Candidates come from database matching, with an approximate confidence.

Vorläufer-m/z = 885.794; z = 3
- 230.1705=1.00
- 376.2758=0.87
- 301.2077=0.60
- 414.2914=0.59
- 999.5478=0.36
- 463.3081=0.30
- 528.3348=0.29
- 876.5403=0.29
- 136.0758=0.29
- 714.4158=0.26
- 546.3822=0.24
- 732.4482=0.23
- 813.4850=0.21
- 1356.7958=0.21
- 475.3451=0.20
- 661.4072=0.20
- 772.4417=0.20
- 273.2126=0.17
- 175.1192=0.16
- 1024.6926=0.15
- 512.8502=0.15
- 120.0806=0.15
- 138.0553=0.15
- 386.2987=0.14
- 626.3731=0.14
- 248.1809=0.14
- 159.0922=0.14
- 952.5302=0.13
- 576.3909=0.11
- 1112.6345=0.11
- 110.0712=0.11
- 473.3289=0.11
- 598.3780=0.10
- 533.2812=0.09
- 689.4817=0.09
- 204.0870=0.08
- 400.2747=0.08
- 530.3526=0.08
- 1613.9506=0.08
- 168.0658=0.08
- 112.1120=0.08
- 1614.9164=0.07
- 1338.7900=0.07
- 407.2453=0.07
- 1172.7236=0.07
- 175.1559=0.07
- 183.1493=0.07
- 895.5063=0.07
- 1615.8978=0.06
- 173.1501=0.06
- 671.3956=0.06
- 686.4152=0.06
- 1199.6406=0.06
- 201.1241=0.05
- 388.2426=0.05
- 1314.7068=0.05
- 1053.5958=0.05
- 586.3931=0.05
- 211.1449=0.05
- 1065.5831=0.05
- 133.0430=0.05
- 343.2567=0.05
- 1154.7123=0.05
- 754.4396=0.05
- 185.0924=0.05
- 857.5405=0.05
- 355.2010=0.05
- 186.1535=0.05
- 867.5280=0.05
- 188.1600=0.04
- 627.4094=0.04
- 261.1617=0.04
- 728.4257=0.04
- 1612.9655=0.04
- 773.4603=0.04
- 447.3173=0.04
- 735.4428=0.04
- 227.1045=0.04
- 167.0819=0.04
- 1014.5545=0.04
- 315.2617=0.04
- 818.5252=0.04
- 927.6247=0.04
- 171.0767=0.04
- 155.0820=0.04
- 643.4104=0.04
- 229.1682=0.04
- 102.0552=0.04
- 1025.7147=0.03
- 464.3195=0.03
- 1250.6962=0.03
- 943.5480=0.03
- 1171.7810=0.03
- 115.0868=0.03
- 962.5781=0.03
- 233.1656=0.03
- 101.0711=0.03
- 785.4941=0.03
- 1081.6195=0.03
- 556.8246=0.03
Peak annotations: immonium Q (101.0711); immonium Y (136.0758); immonium W (159.0922); intact tag (230.1705); y1+ (376.2758); b2+ (400.2747); y2+ (475.3451); b3+ (528.3348); y3+ (546.3822); y4+ (661.4072); a4+ (686.4152); b4+ (714.4158); y5+ (732.4482); a5+ (785.4941); b5+ (813.4850); y6+ (895.5063); y7+ (952.5302); b7+ (999.5478); b8+ (1112.6345); b10+ (1314.7068)
Shortlist:
1. [TMT6plex]-GLQWVADISDSGGSTGYADAVK[TMT6plex]: 99%
Elemental formula: C111[13C]8H185N27[15N]2O39 | Intensity explained: 41% | Cleavages seen: 14 of 21

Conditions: Species: Canis lupus. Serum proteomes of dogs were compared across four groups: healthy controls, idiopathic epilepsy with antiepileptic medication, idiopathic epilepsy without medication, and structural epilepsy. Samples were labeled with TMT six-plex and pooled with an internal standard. Serum proteins reduced, alkylated, acetone precipitated, trypsin digested, TMT six-plex labeled, combined with internal standard pool; nanoLC C18 120 min gradient, Q Exactive Plus DDA Top8. Conditions of this sample: material: serum. The digest was prepared with trypsin.